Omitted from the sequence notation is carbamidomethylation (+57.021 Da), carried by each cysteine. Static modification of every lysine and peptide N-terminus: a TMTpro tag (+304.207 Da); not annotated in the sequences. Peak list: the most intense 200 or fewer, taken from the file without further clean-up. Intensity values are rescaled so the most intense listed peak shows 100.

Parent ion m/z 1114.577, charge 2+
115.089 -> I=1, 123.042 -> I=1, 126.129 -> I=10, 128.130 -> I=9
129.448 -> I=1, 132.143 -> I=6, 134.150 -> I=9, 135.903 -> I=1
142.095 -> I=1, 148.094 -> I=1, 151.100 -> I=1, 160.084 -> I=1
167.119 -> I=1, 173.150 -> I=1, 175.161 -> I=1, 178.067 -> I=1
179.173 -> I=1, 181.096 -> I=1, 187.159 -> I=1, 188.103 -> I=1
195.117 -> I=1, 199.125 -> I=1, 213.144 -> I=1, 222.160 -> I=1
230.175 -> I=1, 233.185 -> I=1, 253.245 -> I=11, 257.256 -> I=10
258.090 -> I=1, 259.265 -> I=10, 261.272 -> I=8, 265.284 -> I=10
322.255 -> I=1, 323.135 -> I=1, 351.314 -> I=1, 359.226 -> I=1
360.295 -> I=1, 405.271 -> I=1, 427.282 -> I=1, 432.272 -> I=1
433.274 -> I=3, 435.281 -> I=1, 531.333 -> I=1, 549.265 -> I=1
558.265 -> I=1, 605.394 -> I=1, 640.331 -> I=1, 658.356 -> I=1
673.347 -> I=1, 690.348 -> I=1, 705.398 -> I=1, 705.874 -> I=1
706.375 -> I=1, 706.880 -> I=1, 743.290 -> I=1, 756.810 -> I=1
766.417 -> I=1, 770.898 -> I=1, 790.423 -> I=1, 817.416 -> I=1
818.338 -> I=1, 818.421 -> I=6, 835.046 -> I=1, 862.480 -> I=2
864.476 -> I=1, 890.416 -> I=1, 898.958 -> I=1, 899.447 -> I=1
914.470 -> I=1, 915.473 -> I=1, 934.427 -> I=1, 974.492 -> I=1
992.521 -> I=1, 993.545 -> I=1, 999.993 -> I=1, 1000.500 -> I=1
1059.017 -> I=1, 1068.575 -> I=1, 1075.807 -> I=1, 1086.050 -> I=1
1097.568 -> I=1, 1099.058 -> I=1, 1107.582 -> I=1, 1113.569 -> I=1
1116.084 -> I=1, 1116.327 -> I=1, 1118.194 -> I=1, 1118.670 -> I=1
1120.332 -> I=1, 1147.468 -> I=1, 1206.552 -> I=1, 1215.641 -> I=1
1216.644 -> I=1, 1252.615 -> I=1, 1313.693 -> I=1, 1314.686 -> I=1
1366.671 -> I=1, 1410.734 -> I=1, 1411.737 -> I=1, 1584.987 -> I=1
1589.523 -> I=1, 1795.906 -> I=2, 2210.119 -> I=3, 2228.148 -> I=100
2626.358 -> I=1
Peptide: QPCQPPPQEPCGPK
Certainty: fairly high, 90%
Modified residues: only the fixed ones
Molecular formula: C84[13C]14H156N22[15N]4O28S2
Calculated monoisotopic mass: 2227.1375 Da
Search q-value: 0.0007
Observed mass: 2227.139 Da
Peak labels: 126.129 (reporter ion), 128.130 (reporter ion), 132.143 (reporter ion), 134.150 (reporter ion), 433.274 (b1), 605.394 (y3), 705.874 (y10 2+), 706.375 (y10 2+ 13C), 790.423 (a4), 818.421 (b4), 862.480 (y5), 915.473 (b5), 974.492 (y6-NH3), 1313.693 (y9), 1366.671 (b9), 1410.734 (y10), 1411.737 (y10 13C), 1795.906 (y13), 2228.148 (p)

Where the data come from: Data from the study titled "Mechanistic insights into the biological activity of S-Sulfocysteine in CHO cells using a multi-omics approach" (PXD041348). Biological source: Cricetulus griseus. Recorded for this sample: run type: fraction series; strain: CHO-K1 GS; material: cells; extract: tryptic peptides, high pH reversed-phase fraction; fraction: fraction 2. Proteolytic enzyme: trypsin. Spectra from timsTOF Pro.